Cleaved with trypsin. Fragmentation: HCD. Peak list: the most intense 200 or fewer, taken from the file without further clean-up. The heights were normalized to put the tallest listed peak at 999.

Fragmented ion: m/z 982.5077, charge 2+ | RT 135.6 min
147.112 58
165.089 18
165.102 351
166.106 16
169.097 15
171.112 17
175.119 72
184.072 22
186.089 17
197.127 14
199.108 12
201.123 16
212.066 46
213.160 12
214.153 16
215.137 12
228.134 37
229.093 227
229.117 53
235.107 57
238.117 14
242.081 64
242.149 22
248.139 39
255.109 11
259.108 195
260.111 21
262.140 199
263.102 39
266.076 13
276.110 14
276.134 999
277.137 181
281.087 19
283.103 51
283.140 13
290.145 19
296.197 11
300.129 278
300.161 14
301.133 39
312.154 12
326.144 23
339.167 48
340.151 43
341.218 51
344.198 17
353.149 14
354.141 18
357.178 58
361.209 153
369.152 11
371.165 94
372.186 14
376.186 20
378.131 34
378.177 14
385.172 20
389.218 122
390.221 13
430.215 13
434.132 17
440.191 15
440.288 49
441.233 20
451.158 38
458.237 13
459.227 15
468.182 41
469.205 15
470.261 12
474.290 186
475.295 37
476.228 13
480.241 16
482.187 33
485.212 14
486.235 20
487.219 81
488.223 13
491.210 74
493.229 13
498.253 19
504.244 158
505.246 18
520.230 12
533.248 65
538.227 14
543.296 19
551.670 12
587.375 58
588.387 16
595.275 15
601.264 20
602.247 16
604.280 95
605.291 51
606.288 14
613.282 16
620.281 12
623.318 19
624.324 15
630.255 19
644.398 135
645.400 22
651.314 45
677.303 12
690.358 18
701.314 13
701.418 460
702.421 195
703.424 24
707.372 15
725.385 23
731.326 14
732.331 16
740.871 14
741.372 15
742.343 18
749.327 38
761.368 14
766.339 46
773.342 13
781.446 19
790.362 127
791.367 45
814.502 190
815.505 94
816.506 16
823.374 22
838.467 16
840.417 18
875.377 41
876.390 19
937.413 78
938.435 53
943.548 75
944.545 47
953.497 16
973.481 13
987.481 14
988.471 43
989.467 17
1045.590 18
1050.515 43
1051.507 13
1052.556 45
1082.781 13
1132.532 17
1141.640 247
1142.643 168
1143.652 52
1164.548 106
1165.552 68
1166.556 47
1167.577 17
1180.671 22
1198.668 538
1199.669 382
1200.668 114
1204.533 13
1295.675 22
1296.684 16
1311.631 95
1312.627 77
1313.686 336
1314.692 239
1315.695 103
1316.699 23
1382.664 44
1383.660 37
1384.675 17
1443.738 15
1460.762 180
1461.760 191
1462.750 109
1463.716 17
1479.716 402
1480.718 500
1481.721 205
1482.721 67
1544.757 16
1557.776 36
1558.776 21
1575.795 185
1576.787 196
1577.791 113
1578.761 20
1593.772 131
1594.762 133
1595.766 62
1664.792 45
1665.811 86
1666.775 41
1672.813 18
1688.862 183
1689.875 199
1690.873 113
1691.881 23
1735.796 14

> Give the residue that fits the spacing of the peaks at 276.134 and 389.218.
A difference of 113.084 is observed; it matches leucine or isoleucine (L/I), residue mass 113.084.

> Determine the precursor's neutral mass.
Multiplying (m/z − 1.00728) by 2 gives a neutral mass of 1963.001 Da.

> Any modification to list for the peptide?
No reportable modification.

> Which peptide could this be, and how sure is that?
1. FQLDFDGPTEIGGLLVDK - confident

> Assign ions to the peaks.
{"147.112": "y(1)+", "262.140": "y(2)+", "361.209": "y(3)+", "474.290": "y(4)+", "587.375": "y(5)+", "644.398": "y(6)+", "701.418": "y(7)+", "814.502": "y(8)+", "943.548": "y(9)+", "1141.640": "y(11)+", "1198.668": "y(12)+", "1313.686": "y(13)+", "1460.762": "y(14)+", "1575.795": "y(15)+", "1688.862": "y(16)+", "276.134": "b(2)+", "389.218": "b(3)+", "504.244": "b(4)+", "651.314": "b(5)+", "766.339": "b(6)+", "1295.675": "y(13)-H2O+", "1443.738": "y(14)-NH3+", "1557.776": "y(15)-H2O+", "259.108": "b(2)-NH3+", "372.186": "b(3)-NH3+", "486.235": "b(4)-H2O+", "487.219": "b(4)-NH3+", "248.139": "a(2)+", "623.318": "a(5)+", "171.112": "internal-IG", "199.108": "internal-PT", "201.123": "internal-LD-CO", "213.160": "internal-LV", "214.153": "internal-QL-CO", "228.134": "internal-IGG", "229.117": "internal-LD", "235.107": "internal-DF-CO", "242.149": "internal-QL", "263.102": "internal-DF", "341.218": "internal-IGGL", "357.178": "internal-QLD", "376.186": "internal-LDF", "378.131": "internal-DFD", "385.172": "internal-GPTE", "441.233": "internal-PTEI", "491.210": "internal-LDFD", "498.253": "internal-PTEIG", "260.111": "b(2)-NH3+ 13C", "277.137": "b(2)+ 13C", "390.221": "b(3)+ 13C", "475.295": "y(4)+ 13C", "488.223": "b(4)-NH3+ 13C", "505.246": "b(4)+ 13C", "624.324": "a(5)+ 13C", "645.400": "y(6)+ 13C", "702.421": "y(7)+ 13C", "703.424": "y(7)+ 13C2", "815.505": "y(8)+ 13C", "816.506": "y(8)+ 13C2", "944.545": "y(9)+ 13C", "1142.643": "y(11)+ 13C", "1143.652": "y(11)+ 13C2", "1199.669": "y(12)+ 13C", "1200.668": "y(12)+ 13C2", "1296.684": "y(13)-H2O+ 13C", "1314.692": "y(13)+ 13C", "1315.695": "y(13)+ 13C2", "1316.699": "y(13)+ 13C3", "1461.760": "y(14)+ 13C", "1558.776": "y(15)-H2O+ 13C", "1576.787": "y(15)+ 13C", "1577.791": "y(15)+ 13C2", "1689.875": "y(16)+ 13C", "1690.873": "y(16)+ 13C2", "1691.881": "y(16)+ 13C3"}

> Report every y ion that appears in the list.
y1, y2, y3, y4, y5, y6, y7, y8, y9, y11, y12, y13, y14, y15 and y16.

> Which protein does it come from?
Arginine N-succinyltransferase (B9G79_17640, A0A1Z3NCS0, Bdellovibrio bacteriovorus), residues 112 to 129 (shared; other genes: 3).

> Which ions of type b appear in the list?
b2, b3, b4, b5 and b6.

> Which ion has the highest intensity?
The annotation at m/z 276.134 is b(2)+, which stands for the first 2 residues (FQ), charge 1+.